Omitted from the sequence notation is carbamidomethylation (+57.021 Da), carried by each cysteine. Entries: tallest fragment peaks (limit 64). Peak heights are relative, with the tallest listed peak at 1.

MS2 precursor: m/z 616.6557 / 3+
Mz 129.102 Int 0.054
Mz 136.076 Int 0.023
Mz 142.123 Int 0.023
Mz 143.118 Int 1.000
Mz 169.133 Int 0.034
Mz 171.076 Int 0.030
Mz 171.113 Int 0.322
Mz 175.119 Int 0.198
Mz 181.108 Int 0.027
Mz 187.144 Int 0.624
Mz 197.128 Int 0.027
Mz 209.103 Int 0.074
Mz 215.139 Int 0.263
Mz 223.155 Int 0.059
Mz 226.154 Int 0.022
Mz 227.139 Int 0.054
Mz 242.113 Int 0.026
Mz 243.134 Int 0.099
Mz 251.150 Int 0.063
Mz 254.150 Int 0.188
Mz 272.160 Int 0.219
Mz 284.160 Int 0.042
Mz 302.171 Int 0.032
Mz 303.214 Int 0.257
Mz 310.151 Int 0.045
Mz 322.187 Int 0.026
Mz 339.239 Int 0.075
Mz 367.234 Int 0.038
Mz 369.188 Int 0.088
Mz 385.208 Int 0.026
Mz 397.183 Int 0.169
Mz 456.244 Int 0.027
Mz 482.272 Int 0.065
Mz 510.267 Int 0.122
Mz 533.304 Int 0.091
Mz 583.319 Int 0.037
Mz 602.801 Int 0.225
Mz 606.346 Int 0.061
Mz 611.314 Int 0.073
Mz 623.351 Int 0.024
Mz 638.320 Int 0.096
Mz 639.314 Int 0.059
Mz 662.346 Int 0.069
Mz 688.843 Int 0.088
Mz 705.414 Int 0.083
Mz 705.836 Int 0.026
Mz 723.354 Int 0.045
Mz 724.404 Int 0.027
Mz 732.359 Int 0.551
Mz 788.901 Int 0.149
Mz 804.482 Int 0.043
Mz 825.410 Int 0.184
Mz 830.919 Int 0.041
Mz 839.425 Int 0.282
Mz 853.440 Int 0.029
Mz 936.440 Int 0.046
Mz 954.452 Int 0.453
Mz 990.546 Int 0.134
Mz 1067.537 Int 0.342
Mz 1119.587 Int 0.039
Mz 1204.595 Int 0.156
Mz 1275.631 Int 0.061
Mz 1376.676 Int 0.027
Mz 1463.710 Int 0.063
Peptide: GITISTAHIEYETEKR [99%]
Mods: none | Elemental formula: C80H130N22O28 | Precursor mass error: +1.5 ppm | Species: Roseburia intestinalis | Observed mass: 1846.945 Da
Peak assignments:
Mz 129.102 Int 0.054 = unassigned
Mz 136.076 Int 0.023 = immonium Y
Mz 142.123 Int 0.023 = unassigned
Mz 143.118 Int 1.000 = a2+
Mz 169.133 Int 0.034 = unassigned
Mz 171.076 Int 0.030 = unassigned
Mz 171.113 Int 0.322 = b2+
Mz 175.119 Int 0.198 = y1+
Mz 181.108 Int 0.027 = internal AH-CO
Mz 187.144 Int 0.624 = internal IT-CO
Mz 197.128 Int 0.027 = internal IT-H2O
Mz 209.103 Int 0.074 = internal AH
Mz 215.139 Int 0.263 = internal IT
Mz 223.155 Int 0.059 = internal HI-CO
Mz 226.154 Int 0.022 = unassigned
Mz 227.139 Int 0.054 = unassigned
Mz 242.113 Int 0.026 = unassigned
Mz 243.134 Int 0.099 = internal IE
Mz 251.150 Int 0.063 = internal HI
Mz 254.150 Int 0.188 = b3-H2O+
Mz 272.160 Int 0.219 = b3+
Mz 284.160 Int 0.042 = internal TIS-H2O
Mz 302.171 Int 0.032 = internal TIS
Mz 303.214 Int 0.257 = y2+
Mz 310.151 Int 0.045 = internal TAH
Mz 322.187 Int 0.026 = internal AHI
Mz 339.239 Int 0.075 = unassigned
Mz 367.234 Int 0.038 = b4-H2O+
Mz 369.188 Int 0.088 = unassigned
Mz 385.208 Int 0.026 = unassigned
Mz 397.183 Int 0.169 = internal STAH
Mz 456.244 Int 0.027 = unassigned
Mz 482.272 Int 0.065 = unassigned
Mz 510.267 Int 0.122 = unassigned
Mz 533.304 Int 0.091 = y4+
Mz 583.319 Int 0.037 = unassigned
Mz 602.801 Int 0.225 = y9++
Mz 606.346 Int 0.061 = unassigned
Mz 611.314 Int 0.073 = unassigned
Mz 623.351 Int 0.024 = unassigned
Mz 638.320 Int 0.096 = y10++
Mz 639.314 Int 0.059 = unassigned
Mz 662.346 Int 0.069 = y5+
Mz 688.843 Int 0.088 = y11++
Mz 705.414 Int 0.083 = unassigned
Mz 705.836 Int 0.026 = unassigned
Mz 723.354 Int 0.045 = y12-H2O++
Mz 724.404 Int 0.027 = unassigned
Mz 732.359 Int 0.551 = y12++
Mz 788.901 Int 0.149 = y13++
Mz 804.482 Int 0.043 = unassigned
Mz 825.410 Int 0.184 = y6+
Mz 830.919 Int 0.041 = y14-NH3++
Mz 839.425 Int 0.282 = y14++
Mz 853.440 Int 0.029 = unassigned
Mz 936.440 Int 0.046 = y7-H2O+
Mz 954.452 Int 0.453 = y7+
Mz 990.546 Int 0.134 = unassigned
Mz 1067.537 Int 0.342 = y8+
Mz 1119.587 Int 0.039 = unassigned
Mz 1204.595 Int 0.156 = y9+
Mz 1275.631 Int 0.061 = y10+
Mz 1376.676 Int 0.027 = y11+
Mz 1463.710 Int 0.063 = y12+

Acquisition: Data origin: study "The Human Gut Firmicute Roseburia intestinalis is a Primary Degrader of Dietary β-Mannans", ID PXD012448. Organism of origin: Roseburia intestinalis L1-82. Mid-exponential cultures; bead-beating lysis, TCA precipitation, SDS-PAGE cut into five slices, in-gel tryptic digestion, C18 ZipTip desalting; nanoLC-MS/MS on Q Exactive; MaxQuant label-free quantification. The peptides result from digestion with trypsin. MS/MS on Q Exactive, fragmentation by HCD.